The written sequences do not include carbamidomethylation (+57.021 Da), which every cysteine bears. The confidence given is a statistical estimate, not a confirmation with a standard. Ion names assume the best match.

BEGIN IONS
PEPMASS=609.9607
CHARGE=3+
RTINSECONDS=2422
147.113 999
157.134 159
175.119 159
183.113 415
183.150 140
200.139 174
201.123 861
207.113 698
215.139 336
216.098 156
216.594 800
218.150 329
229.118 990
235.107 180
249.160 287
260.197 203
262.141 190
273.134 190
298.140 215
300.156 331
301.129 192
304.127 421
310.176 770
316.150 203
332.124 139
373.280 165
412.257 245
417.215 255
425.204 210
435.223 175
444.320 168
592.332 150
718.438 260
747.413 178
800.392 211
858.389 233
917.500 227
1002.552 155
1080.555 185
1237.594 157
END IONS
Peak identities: 147.113 -> y1; 260.197 -> y2; 373.280 -> y3; 444.320 -> y4; 718.438 -> y6; 1237.594 -> y11; 800.392 -> y14²⁺; 229.118 -> b2; 316.150 -> b3; 298.140 -> b3-H2O; 201.123 -> a2
Assignment: LDSFQDTGMDHHALLK 99%
PTMs: none
Chemical formula: C79H122N22O26S
Calculated monoisotopic mass: 1826.8621 Da
Precursor mass error: -1.0 ppm
From protein: Nucleobindin 2 (NUCB2, F6Q8A8)
Position in protein: 136-151

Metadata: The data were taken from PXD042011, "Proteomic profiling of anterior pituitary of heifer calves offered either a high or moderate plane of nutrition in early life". The analysed material came from Bos taurus. Recorded for this sample: material: anterior pituitary; time: 21 weeks of age. The peptides result from digestion with trypsin. The fragmentation method was HCD, and the measurements were made on Q Exactive HF.